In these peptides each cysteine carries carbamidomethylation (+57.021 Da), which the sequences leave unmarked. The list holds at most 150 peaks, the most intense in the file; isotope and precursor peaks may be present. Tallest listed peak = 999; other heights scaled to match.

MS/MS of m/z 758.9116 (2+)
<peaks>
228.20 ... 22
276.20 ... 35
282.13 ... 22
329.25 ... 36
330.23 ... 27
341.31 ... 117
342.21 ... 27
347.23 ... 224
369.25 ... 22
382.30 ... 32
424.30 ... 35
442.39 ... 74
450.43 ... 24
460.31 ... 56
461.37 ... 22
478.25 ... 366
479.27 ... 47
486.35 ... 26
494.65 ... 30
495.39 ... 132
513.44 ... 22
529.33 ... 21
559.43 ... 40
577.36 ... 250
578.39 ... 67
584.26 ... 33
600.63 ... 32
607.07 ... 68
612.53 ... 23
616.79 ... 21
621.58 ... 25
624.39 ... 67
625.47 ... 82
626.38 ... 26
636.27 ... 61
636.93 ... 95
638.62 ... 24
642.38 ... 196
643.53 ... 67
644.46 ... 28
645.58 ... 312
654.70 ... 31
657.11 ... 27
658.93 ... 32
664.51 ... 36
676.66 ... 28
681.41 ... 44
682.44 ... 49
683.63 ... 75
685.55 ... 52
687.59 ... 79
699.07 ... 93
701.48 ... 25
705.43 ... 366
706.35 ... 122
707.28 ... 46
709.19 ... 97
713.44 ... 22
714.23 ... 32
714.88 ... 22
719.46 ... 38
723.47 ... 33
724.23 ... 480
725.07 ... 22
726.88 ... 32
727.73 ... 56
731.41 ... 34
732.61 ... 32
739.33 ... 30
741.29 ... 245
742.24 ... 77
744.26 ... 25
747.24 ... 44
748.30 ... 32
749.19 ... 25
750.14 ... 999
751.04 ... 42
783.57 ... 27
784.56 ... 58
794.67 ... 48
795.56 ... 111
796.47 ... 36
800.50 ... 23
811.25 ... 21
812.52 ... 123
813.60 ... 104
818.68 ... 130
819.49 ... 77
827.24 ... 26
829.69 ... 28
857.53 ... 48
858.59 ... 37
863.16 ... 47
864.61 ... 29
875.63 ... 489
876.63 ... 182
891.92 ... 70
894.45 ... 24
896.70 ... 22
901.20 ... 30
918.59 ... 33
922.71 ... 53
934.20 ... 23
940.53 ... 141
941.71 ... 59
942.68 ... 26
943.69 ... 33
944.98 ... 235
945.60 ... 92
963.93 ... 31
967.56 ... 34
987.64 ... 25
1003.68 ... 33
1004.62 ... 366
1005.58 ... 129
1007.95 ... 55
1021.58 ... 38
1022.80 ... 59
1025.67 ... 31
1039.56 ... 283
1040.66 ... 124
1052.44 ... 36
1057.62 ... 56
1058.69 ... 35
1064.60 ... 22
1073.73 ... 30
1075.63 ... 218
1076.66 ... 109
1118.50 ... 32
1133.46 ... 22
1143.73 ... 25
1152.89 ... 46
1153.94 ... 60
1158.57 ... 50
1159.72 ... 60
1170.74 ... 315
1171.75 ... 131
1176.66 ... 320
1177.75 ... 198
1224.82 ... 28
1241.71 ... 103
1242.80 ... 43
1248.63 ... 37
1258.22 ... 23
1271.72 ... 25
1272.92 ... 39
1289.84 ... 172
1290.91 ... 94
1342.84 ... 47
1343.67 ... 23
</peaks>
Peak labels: b2 (228.20) | y2 (276.20) | y3-H2O (329.25) | b3 (341.31) | y3 (347.23) | b4-H2O (424.30) | b4 (442.39) | y4-H2O (460.31) | y4-H2O 13C (461.37) | y4 (478.25) | y4 13C (479.27) | b5-H2O (495.39) | b5 (513.44) | y5 (577.36) | y5 13C (578.39) | b6-H2O (624.39) | b6-NH3 (625.47) | b6-NH3 13C (626.38) | b6 (642.38) | b6 13C (643.53) | y12++ (645.58) | b7-H2O (681.41) | y6 (705.43) | y6 13C (706.35) | prec-H2O++ (750.14) | b8-NH3 (795.56) | b8-NH3 13C (796.47) | y7-H2O (800.50) | b8 (812.52) | y7 (818.68) | y7 13C (819.49) | y8-H2O (857.53) | y8 (875.63) | y8 13C (876.63) | b9 (940.53) | b9 13C (941.71) | y9 (1004.62) | y9 13C (1005.58) | b10-H2O (1021.58) | b10 (1039.56) | b10 13C (1040.66) | y10-H2O (1057.62) | y10-H2O 13C (1058.69) | y10 (1075.63) | y10 13C (1076.66) | b11 (1170.74) | b11 13C (1171.75) | y11 (1176.66) | y11 13C (1177.75) | b12 (1241.71) | b12 13C (1242.80) | y12-H2O (1271.72) | y12 (1289.84) | y12 13C (1290.91) | b13 (1342.84) | b13 13C (1343.67)
Candidate sequences:
* NILTAEGLQVMATR, 99%
PTMs: none
Formula: C64H113N19O21S
Calculated mass: 1515.8079 Da
Error: +0.5 ppm
Share of listed intensity explained: 64%
Bonds covered: 12 of 13
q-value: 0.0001
Protein: Thymidylate kinase (tmk, P37537)
Residues: 25-38
Observed mass: 1515.809 Da

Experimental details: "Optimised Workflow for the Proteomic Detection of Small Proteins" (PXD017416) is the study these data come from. Taxon: Bacillus subtilis subsp. subtilis str. 168. The digestion used trypsin. Fragmentation mode: CID. Fragments were measured at unit resolution, so match them within 0.5 m/z.